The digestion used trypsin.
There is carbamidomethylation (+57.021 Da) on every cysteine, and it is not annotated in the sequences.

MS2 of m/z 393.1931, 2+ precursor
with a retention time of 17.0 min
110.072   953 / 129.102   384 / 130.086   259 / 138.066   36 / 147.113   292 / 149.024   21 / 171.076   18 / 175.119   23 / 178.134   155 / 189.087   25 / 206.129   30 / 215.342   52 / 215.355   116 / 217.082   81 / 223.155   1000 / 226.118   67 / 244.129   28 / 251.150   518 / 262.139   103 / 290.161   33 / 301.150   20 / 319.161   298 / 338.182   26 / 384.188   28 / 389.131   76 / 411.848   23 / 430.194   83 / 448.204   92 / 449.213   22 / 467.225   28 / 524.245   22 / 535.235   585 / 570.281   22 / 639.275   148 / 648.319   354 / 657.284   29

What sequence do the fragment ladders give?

The precursor appears at m/z 393.1931 with charge 2+; its neutral mass is 784.372 Da.

y ions, from the C-terminus, starting at water plus a proton (19.018):
y1 147.113: +128.095 = K
y2 262.139: +115.026 = D
y3 319.161: +57.022 = G
y4 448.204: +129.043 = E
y5 535.235: +87.031 = S
y6 648.319: +113.084 = L/I
What is left from the last y ion to MH+: 137.06 = H

b series read N-terminus first; origin at a proton (1.007):
b2 251.150: +250.143 = possibly H + L/I (order not shown)
b3 338.182: +87.032 = S
b4 467.225: +129.043 = E
b5 524.245: +57.020 = G
b6 639.275: +115.030 = D
Delta mass, final b ion to full peptide (MH+ minus water): 128.09 = K

The peptide assignment is HISEGDK, for which the calculated mass is 784.372 Da. The ladders do not distinguish L from I.

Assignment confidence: 99%
Ion assignments: 110.072 imm(H); 129.102 y1-H2O; 130.086 y1-NH3; 147.113 y1; 189.087 SE-CO internal; 217.082 SE internal; 223.155 a2; 244.129 y2-H2O; 251.150 b2; 262.139 y2; 301.150 y3-H2O; 319.161 y3; 338.182 b3; 384.188 prec-H2O++; 389.131 SEGD internal; 430.194 y4-H2O; 448.204 y4; 449.213 b4-H2O; 467.225 b4; 524.245 b5; 535.235 y5; 639.275 b6; 648.319 y6